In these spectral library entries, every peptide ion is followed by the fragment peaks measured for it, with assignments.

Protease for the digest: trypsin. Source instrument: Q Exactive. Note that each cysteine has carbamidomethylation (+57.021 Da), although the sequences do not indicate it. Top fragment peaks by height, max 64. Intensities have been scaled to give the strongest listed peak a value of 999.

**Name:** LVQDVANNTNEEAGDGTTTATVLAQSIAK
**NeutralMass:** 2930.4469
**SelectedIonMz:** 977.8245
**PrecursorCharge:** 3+
| Mass | Rel. Int. | Ion |
| ---: | ---: | ---: |
| 201.123 | 134 | y2-NH3 |
| 213.160 | 371 | b2 |
| 216.098 | 98 | NT internal |
| 218.150 | 391 | y2 |
| 226.082 | 48 |  |
| 227.066 | 48 |  |
| 228.135 | 89 | VQ internal |
| 244.093 | 622 | QD internal |
| 256.129 | 103 |  |
| 269.125 | 47 |  |
| 285.119 | 88 |  |
| 286.140 | 85 | DVA internal |
| 304.343 | 74 |  |
| 313.114 | 98 |  |
| 325.151 | 91 |  |
| 326.135 | 125 |  |
| 328.187 | 167 |  |
| 331.234 | 178 | y3 |
| 341.218 | 286 | b3 |
| 343.161 | 446 | VQD internal |
| 355.197 | 70 |  |
| 373.136 | 105 | NEE internal |
| 382.208 | 130 |  |
| 384.151 | 93 |  |
| 400.219 | 91 | LAQS internal |
| 414.198 | 109 | QDVA internal |
| 414.235 | 77 |  |
| 418.266 | 482 | y4 |
| 427.255 | 90 |  |
| 438.235 | 84 | b4-H2O |
| 439.218 | 97 | b4-NH3 |
| 442.229 | 87 | VQDV internal |
| 456.245 | 661 | b4 |
| 527.283 | 75 |  |
| 527.319 | 249 | a5 |
| 529.298 | 92 | y5-NH3 |
| 537.304 | 94 | b5-H2O |
| 546.325 | 465 | y5 |
| 555.314 | 500 | b5 |
| 573.226 | 47 |  |
| 617.362 | 953 | y6 |
| 626.350 | 235 | b6 |
| 730.446 | 999 | y7 |
| 740.395 | 78 | b7 |
| 756.280 | 131 |  |
| 829.515 | 437 | y8 |
| 837.409 | 125 | b8-NH3 |
| 854.437 | 87 | b8 |
| 930.563 | 985 | y9 |
| 938.458 | 88 | b9-NH3 |
| 955.485 | 98 | b9 |
| 1001.600 | 667 | y10 |
| 1102.648 | 475 | y11 |
| 1181.543 | 80 | b11-NH3 |
| 1198.566 | 79 | b11 |
| 1203.695 | 421 | y12 |
| 1304.740 | 74 | y13 |
| 1327.608 | 80 | b12 |
| 1344.751 | 74 |  |
| 1361.761 | 129 | y14 |
| 1516.802 | 78 |  |
| 1533.806 | 115 | y16 |
| 1534.816 | 159 | y16 isotope |
| 1587.835 | 83 | y17-NH3 |
$$$$
Est. probability: 99%